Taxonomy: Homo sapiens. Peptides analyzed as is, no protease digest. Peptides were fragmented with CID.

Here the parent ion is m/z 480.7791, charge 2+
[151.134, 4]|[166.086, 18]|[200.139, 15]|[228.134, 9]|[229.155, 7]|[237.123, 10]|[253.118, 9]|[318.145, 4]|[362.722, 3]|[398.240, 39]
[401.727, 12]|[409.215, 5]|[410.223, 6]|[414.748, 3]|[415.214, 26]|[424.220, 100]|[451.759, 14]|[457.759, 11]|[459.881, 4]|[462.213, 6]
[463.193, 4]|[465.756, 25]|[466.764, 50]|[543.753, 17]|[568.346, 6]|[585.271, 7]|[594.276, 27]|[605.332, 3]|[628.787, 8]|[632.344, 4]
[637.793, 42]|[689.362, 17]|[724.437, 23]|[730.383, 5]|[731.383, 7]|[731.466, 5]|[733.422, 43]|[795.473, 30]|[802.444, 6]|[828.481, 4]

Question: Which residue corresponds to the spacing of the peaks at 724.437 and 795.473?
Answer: Gap: 71.036 | Match: alanine (A) | Residue mass: 71.037

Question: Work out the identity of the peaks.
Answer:
733.422	y7
398.240	b8++
795.473	b8
724.437	b7
166.086	y1
200.139	a2
237.123	y2
228.134	b2
605.332	y6
362.722	b7++

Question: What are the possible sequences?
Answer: NIKSPALAF
Certainty: confident
Alternative assignments: n/a

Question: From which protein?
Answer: KH domain-containing RNA-binding protein QKI (QKI, Q96PU8), residues 208 to 216.

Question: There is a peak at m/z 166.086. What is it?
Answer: What appears at m/z 166.086 is y1, namely the last residue (F), charge 1+.

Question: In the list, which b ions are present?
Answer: b2, b7 and b8.

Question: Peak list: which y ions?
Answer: y1, y2, y6 and y7.